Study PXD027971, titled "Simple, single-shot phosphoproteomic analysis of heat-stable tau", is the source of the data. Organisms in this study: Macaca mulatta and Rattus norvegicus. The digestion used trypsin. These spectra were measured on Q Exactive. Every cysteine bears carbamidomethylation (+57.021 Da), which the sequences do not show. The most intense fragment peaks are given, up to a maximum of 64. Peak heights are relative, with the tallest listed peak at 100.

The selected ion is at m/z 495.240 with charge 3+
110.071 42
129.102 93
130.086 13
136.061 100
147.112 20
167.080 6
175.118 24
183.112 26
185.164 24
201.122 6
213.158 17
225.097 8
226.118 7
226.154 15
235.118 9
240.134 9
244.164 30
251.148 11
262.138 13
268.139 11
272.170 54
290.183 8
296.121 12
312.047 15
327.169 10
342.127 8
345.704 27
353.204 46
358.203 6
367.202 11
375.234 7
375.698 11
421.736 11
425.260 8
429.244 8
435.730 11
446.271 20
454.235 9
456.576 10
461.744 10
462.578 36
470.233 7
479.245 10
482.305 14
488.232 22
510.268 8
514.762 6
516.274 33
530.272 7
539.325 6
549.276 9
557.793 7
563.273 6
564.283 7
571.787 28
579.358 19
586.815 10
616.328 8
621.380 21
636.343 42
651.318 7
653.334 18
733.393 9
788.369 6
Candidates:
1) [Gln->pyro-Glu]-QRVSLS[Phospho]PHSANPK (prob. 95%)
Modified residues: cyclisation to pyroglutamate on the N-terminus and phosphorylation on S6; Formula: C60H99N20O22P; From protein: NAC alpha domain containing (Nacad, A0ABK0L8A8); Protein positions: 1408-1420; Organism: Rattus norvegicus; Order taken from the database: Q1-R2, L5-S6
Fragment matches:
110.071 42 imm H
129.102 93 y1-H2O
130.086 13 y1-NH3
136.061 100 ?
147.112 20 y1
167.080 6 ?
175.118 24 ?
183.112 26 ?
185.164 24 ?
201.122 6 ?
213.158 17 ?
225.097 8 ?
226.118 7 ?
226.154 15 y2-H2O
235.118 9 ?
240.134 9 ?
244.164 30 y2
251.148 11 ?
262.138 13 ?
268.139 11 b2
272.170 54 ?
290.183 8 ?
296.121 12 ?
312.047 15 ?
327.169 10 y6 2+
342.127 8 ?
345.704 27 ?
353.204 46 ?
358.203 6 y3
367.202 11 b3
375.234 7 ?
375.698 11 y7 2+
421.736 11 ?
425.260 8 ?
429.244 8 y4
435.730 11 b8-H3PO4 2+
446.271 20 ?
454.235 9 b4
456.576 10 ?
461.744 10 ?
462.578 36 parent-H3PO4 3+
470.233 7 ?
479.245 10 b9-H3PO4 2+
482.305 14 ?
488.232 22 ?
510.268 8 y10-H3PO4 2+
514.762 6 b10-H3PO4 2+
516.274 33 y5
530.272 7 ?
539.325 6 ?
549.276 9 ?
557.793 7 ?
563.273 6 ?
564.283 7 ?
571.787 28 b11-H3PO4 2+
579.358 19 ?
586.815 10 ?
616.328 8 ?
621.380 21 ?
636.343 42 b6-H3PO4
651.318 7 ?
653.334 18 y6
733.393 9 b7-H3PO4
788.369 6 ?